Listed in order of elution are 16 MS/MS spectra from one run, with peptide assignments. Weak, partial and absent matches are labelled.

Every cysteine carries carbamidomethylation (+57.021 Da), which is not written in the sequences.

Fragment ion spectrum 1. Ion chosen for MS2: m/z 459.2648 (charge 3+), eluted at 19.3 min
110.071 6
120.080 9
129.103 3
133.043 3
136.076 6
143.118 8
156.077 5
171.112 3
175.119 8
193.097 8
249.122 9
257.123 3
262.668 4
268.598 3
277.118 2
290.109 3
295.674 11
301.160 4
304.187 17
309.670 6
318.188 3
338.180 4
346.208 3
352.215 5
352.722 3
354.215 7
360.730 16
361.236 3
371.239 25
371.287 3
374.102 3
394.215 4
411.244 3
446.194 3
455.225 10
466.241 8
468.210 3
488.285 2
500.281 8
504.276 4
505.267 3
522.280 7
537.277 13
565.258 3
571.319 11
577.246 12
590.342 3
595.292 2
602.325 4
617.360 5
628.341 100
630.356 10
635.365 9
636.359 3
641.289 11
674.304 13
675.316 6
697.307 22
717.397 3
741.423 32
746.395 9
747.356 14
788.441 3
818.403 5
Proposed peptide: HKQQLLGAEPVR [secure, 99%]
Explained peaks: 628.341 y_6, 741.423 y_7, 371.239 y_3, 571.319 y_5, 635.365 b_5, 175.119 y_1, 143.118 internal LG-CO, 500.281 y_4, 522.280 b_4, 354.215 y_3-NH3, 110.071 imm H, 309.670 b_5-NH3²⁺, 617.360 b_5-H2O, 504.276 b_4-H2O, 394.215 b_3, 318.188 b_5²⁺, 171.112 internal LG, 257.123 internal QQ, 788.441 b_7-NH3

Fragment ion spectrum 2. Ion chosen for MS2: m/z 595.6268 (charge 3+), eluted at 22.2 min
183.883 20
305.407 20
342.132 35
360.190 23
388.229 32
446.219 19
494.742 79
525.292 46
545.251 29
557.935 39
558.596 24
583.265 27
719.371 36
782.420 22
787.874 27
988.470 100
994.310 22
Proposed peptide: LPEDQLTPGDGHHVNR [probable, 90%]
Explained peaks: 988.470 y_9, 494.742 y_9²⁺, 525.292 y_4, 557.935 y_15³⁺, 719.371 y_6, 342.132 internal PED, 388.229 y_3, 583.265 b_5, 787.874 y_14²⁺, 360.190 y_6²⁺, 446.219 y_8²⁺

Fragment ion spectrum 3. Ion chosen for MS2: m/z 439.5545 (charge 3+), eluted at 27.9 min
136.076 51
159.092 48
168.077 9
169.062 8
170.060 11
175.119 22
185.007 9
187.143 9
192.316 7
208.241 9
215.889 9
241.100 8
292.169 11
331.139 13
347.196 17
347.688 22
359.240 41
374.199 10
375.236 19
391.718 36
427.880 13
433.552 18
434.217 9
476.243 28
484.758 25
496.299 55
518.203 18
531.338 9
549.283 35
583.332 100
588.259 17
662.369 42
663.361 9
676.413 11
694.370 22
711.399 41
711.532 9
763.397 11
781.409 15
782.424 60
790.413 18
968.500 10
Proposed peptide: QGYWAQSHALR [secure, 99%]
Explained peaks: 583.332 y_5, 782.424 y_7, 496.299 y_4, 136.076 imm Y, 159.092 imm W, 359.240 y_3, 711.399 y_6, 391.718 y_7²⁺, 476.243 y_8-NH3²⁺, 484.758 y_8²⁺, 175.119 y_1, 694.370 y_6-NH3, 347.688 y_6-NH3²⁺, 518.203 b_4-NH3, 433.552 p-H2O³⁺, 347.196 y_6-H2O²⁺, 588.259 b_5-H2O, 331.139 b_3-H2O, 292.169 y_5²⁺, 968.500 y_8, 168.077 b_2-H2O, 169.062 b_2-NH3

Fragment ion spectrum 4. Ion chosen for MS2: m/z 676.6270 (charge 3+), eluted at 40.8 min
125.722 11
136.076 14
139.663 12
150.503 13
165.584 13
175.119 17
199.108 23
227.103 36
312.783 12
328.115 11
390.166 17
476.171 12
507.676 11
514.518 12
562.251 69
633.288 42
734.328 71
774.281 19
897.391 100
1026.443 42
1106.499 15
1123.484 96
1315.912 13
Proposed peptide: SSGQESESIPEYTAEEER [probable, 90%]
Explained peaks: 897.391 y_7, 1123.484 y_9, 734.328 y_6, 562.251 y_4, 1026.443 y_8, 633.288 y_5, 227.103 internal PE, 199.108 internal PE-CO, 774.281 b_8-H2O, 390.166 internal PEY, 175.119 y_1, 136.076 imm Y

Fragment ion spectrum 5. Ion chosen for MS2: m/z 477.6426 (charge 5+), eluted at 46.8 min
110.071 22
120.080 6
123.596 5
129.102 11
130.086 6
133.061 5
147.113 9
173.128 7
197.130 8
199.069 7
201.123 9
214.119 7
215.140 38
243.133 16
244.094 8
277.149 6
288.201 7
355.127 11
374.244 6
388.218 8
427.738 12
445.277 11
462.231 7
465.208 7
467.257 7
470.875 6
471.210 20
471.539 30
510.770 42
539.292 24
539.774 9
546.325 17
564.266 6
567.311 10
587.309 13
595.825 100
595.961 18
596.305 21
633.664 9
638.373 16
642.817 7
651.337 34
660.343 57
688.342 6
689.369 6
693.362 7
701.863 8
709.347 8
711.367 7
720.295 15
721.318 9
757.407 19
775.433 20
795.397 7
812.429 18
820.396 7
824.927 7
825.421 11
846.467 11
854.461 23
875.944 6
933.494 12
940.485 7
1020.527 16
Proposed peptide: LEDQLHDLTELHQHETANLK [secure, 99%]
Explained peaks: 595.825 y_10²⁺, 660.343 y_11²⁺, 215.140 a_2, 651.337 y_11-H2O²⁺, 110.071 imm H, 812.429 y_7, 595.961 y_15³⁺, 546.325 y_5, 243.133 b_2, 587.309 y_10-NH3²⁺, 825.421 y_14²⁺ iso1, 129.102 y_1-H2O, 445.277 y_4, 147.113 y_1, 633.664 y_16³⁺, 244.094 internal DQ, 701.863 y_12-H2O²⁺, 462.231 y_8-NH3²⁺, 824.927 y_14²⁺, 795.397 y_7-NH3, 940.485 y_8, 374.244 y_3, 130.086 y_1-NH3

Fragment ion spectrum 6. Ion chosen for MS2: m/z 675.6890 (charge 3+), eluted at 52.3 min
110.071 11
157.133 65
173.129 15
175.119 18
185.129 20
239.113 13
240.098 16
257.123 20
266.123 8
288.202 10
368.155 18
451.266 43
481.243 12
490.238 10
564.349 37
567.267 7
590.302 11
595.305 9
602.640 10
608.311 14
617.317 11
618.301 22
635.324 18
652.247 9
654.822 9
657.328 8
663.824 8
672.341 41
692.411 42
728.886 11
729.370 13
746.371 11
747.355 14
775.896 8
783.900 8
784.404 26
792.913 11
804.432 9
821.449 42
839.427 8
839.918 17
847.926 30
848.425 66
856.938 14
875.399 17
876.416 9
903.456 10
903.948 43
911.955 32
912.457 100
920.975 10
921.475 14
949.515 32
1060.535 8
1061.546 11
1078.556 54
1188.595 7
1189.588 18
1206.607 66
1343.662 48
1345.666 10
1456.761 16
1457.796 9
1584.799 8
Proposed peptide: ALQQQLHQEQEQLYLR [secure, 99%]
Explained peaks: 912.457 y_14-NH3²⁺, 1206.607 y_9, 848.425 y_13-NH3²⁺, 157.133 a_2, 1078.556 y_8, 1343.662 y_10, 451.266 y_3, 821.449 y_6, 692.411 y_5, 672.341 y_10²⁺, 564.349 y_4, 949.515 y_7, 911.955 y_14-H2O²⁺, 847.926 y_13-H2O²⁺, 784.404 y_12-NH3²⁺, 185.129 b_2, 257.123 internal QQ, 1189.588 y_9-NH3, 175.119 y_1, 1456.761 y_11, 856.938 y_13²⁺, 921.475 y_14²⁺ iso1, 110.071 imm H, 792.913 y_12²⁺, 1061.546 y_8-NH3, 728.886 y_11²⁺, 920.975 y_14²⁺, 288.202 y_2, 595.305 y_9-NH3²⁺, 804.432 y_6-NH3, 1060.535 y_8-H2O, 1584.799 y_12, 783.900 y_12-H2O²⁺, 266.123 internal HQ, 663.824 y_10-NH3²⁺, 1188.595 y_9-H2O

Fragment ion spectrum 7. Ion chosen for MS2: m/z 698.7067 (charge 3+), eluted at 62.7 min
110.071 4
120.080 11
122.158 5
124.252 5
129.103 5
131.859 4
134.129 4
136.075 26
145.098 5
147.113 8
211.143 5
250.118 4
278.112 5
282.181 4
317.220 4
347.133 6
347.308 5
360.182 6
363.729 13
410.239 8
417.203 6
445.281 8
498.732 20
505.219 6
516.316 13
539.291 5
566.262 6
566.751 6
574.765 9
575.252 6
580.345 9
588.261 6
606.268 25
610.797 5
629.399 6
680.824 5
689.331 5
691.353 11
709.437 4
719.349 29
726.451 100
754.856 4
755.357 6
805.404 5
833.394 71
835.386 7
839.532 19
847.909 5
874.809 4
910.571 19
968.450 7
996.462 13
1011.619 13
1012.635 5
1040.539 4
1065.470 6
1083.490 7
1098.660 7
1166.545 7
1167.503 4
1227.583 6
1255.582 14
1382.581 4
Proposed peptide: RSTCTINYSTALPLAQGIK [secure, 99%]
Explained peaks: 726.451 y_7, 833.394 b_7, 719.349 b_6, 136.075 imm Y, 606.268 b_5, 498.732 b_8²⁺, 839.532 y_8, 910.571 y_9, 1255.582 b_11, 996.462 b_8, 516.316 y_5, 363.729 y_7²⁺, 1011.619 y_10, 691.353 a_6, 580.345 internal PLAQGI, 445.281 y_4, 147.113 y_1, 410.239 internal PLAQ, 1083.490 b_9, 1098.660 y_11, 1166.545 b_10-H2O, 588.261 b_5-H2O, 505.219 b_4, 360.182 b_6²⁺, 629.399 y_6, 1227.583 a_11, 417.203 b_7²⁺, 1065.470 b_9-H2O, 805.404 a_7, 129.103 y_1-H2O, 211.143 internal LP, 278.112 internal NY, 282.181 internal ALP, 1167.503 b_10-NH3, 709.437 y_7-NH3, 317.220 y_3, 250.118 internal NY-CO

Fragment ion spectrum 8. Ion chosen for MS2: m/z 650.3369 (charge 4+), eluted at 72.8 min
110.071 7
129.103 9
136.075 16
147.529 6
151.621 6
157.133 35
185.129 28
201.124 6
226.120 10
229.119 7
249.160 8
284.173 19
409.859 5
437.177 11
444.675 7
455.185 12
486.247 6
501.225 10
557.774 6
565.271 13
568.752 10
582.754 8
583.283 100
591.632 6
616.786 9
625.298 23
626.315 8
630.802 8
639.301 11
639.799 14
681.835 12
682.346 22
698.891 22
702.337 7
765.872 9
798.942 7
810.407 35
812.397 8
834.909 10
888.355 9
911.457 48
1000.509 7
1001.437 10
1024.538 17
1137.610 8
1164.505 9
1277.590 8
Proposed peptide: ALIPQCSDGKDLYLLTGAVPSDHK [probable, 90%]
Explained peaks: 583.283 y_5, 911.457 y_9, 157.133 a_2, 810.407 y_8, 185.129 b_2, 682.346 y_6, 284.173 y_2, 1024.538 y_10, 136.075 imm Y, 565.271 y_5-H2O, 437.177 internal PSDH, 226.120 internal PQ, 129.103 y_1-H2O, 1137.610 y_11, 229.119 internal DL, 110.071 imm H, 201.124 internal DL-CO

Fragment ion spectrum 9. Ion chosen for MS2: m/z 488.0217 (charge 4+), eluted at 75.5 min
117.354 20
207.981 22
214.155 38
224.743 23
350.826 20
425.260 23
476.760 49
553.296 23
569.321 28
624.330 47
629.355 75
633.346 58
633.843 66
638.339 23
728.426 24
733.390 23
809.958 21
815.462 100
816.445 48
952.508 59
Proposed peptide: QILESIEAIHSVGFLHR [probable, 90%]
Explained peaks: 815.462 y_7, 629.355 y_5, 633.843 y_11²⁺ iso1, 952.508 y_8, 633.346 y_11²⁺, 476.760 y_8²⁺, 624.330 y_11-H2O²⁺, 214.155 a_2, 728.426 y_6, 553.296 b_5-H2O, 425.260 y_3, 733.390 y_13²⁺

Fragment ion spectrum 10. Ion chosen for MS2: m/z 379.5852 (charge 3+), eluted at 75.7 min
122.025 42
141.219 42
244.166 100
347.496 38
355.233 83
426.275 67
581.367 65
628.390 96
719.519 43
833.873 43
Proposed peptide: ILQAIQLLPK [probable, 90%]
Explained peaks: 244.166 y_2, 355.233 b_3, 426.275 b_4, 581.367 y_5-NH3

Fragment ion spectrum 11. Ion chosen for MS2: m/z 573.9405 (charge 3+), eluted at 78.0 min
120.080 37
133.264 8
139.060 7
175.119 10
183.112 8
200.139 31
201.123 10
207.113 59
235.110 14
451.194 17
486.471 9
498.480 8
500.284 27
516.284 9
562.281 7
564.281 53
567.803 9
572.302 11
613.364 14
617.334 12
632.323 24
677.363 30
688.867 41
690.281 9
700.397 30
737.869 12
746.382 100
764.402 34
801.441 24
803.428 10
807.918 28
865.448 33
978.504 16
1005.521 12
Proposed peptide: SFGGGTGSGFTSLLM(ox)ER [probable, 90%]
Explained peaks: 746.382 y_6-H2O, 207.113 a_2, 564.281 y_4, 120.080 imm F, 764.402 y_6, 865.448 y_7, 677.363 y_5, 700.397 y_6-CH4SO, 500.284 y_4-CH4SO, 801.441 y_7-CH4SO, 451.194 y_3, 235.110 b_2, 613.364 y_5-CH4SO, 175.119 y_1, 201.123 internal SL, 690.281 b_9-H2O, 183.112 internal SL-H2O

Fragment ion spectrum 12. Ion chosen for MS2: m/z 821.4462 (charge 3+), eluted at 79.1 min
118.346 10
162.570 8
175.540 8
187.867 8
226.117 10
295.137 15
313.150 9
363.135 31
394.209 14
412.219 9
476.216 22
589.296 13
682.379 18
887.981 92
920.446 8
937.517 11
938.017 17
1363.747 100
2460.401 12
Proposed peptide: M(ox)SQLLVPGASVPSPLRPWGPQTK [uncertain, 60%]
Explained peaks: 1363.747 y_12, 887.981 y_17²⁺, 363.135 b_3, 476.216 b_4, 682.379 y_12²⁺, 938.017 y_18²⁺ iso1, 589.296 b_5, 937.517 y_18²⁺, 226.117 internal PQ, 412.219 b_4-CH4SO, 313.150 internal PGAS

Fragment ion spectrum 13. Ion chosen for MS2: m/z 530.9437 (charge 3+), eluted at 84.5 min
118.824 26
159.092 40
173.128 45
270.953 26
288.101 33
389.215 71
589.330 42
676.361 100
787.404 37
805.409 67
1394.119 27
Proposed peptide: SLQLSAWESSIVDR [probable, 90%]
Explained peaks: 676.361 y_6, 389.215 y_3, 805.409 y_7, 173.128 a_2, 589.330 y_5, 159.092 imm W, 787.404 y_7-H2O

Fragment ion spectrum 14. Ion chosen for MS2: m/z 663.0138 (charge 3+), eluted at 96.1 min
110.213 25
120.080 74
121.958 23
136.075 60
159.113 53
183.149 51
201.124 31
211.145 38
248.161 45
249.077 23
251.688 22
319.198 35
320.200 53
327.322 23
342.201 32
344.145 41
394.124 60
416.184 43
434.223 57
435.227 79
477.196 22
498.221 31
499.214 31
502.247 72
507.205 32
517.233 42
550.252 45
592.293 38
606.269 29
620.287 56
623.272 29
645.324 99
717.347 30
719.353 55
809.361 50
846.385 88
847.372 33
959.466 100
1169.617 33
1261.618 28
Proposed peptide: YDDILVVPIIENTPEEK [secure, 99%]
Explained peaks: 959.466 y_8, 846.385 y_7, 502.247 y_4, 394.124 b_3, 136.075 imm Y, 620.287 b_5, 719.353 b_6, 344.145 internal DDI, 592.293 a_5, 1169.617 y_10, 507.205 b_4, 342.201 internal DIL, 717.347 y_6

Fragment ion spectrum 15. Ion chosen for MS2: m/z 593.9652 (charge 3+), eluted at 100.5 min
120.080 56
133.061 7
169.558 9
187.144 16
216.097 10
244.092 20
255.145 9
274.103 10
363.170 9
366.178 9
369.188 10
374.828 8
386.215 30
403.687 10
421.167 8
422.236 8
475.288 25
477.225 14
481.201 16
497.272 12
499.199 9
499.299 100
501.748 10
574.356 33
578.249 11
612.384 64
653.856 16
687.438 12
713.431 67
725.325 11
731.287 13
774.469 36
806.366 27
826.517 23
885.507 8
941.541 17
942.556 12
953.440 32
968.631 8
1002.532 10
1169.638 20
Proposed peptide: DQSGEVDFQSLVSQLK [probable, 90%]
Explained peaks: 120.080 imm F, 774.469 y_7, 574.356 y_5, 475.288 y_4, 244.092 b_2, 731.287 b_7, 687.438 y_6, 274.103 internal SGE, 216.097 a_2, 885.507 y_8-NH3
Probable co-eluting peptide: FPDIHDLDLTLLNPR (3+, m/z 593.65): 386.215 y_3, 499.299 y_4, 612.384 y_5, 713.431 y_6, 725.325 b_6, 826.517 y_7, 941.541 y_8, 953.440 b_8

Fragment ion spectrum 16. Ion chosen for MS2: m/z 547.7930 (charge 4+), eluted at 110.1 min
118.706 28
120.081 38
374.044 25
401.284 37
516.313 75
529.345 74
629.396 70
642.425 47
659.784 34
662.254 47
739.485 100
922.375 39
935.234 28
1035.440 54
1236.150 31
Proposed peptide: FDDHFPYLVSDIPIQLLR [probable, 90%]
Explained peaks: 739.485 y_6, 529.345 y_4, 1035.440 b_8, 642.425 y_5, 662.254 b_5, 922.375 b_7, 120.081 imm F, 401.284 y_3, 659.784 b_11-H2O²⁺

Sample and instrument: Derived from Rattus norvegicus. Cleavage enzyme: trypsin. Spectra from Orbitrap Exploris 480, fragmentation method HCD.